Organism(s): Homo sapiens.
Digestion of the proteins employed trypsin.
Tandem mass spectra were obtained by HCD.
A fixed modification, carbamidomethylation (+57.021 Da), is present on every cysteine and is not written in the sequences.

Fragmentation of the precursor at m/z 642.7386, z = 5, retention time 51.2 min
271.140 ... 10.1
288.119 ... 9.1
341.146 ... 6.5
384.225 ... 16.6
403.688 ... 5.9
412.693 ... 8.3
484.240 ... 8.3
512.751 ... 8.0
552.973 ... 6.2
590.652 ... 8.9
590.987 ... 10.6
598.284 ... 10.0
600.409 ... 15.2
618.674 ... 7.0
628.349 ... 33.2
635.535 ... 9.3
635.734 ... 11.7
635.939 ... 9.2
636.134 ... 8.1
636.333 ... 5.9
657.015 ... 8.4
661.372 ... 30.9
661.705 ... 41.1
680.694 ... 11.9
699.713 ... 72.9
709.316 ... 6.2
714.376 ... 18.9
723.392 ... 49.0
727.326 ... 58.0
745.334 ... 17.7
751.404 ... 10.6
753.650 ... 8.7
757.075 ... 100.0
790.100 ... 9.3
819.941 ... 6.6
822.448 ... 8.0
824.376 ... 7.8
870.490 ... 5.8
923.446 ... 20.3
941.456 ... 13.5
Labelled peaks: 590.652 [y14+++] | 628.349 [y15+++ +I] | 661.372 [y16+++ +V] | 699.713 [y17+++ +D] | 723.392 [y18+++ +A] | 757.075 [y19+++ +T] | 790.100 [y20+++ +V] | 822.448 [y21+++ +P] | 745.334 [b7+] | 941.456 [b9+ +PV] | 819.941 [y13-NH3++] | 341.146 [b4-H2O+] | 598.284 [b6-H2O+] | 727.326 [b7-H2O+] | 824.376 [b8-H2O+] | 412.693 [b8-H2O++] | 923.446 [b9-H2O+] | 512.751 [b10-H2O++] | 288.119 [internal TAD] | 484.240 [internal KEEP] | 590.987 [y14+++ iso1] | 661.705 [y16+++ iso1]
Proposed peptides: {"EAGTKEEPVTADVINPMALRQREELREK": "90%"}
Modified residues: none
Calculated mass: 3208.6510 Da
Precursor error: +1.7 ppm
Explained intensity: 75%
Bonds covered: 8 of 27
From protein: U4/U6.U5 tri-snRNP-associated protein 1 (SART1, O43290)
Residues: 143-170
Order taken from the database: E1-E7, N15-K28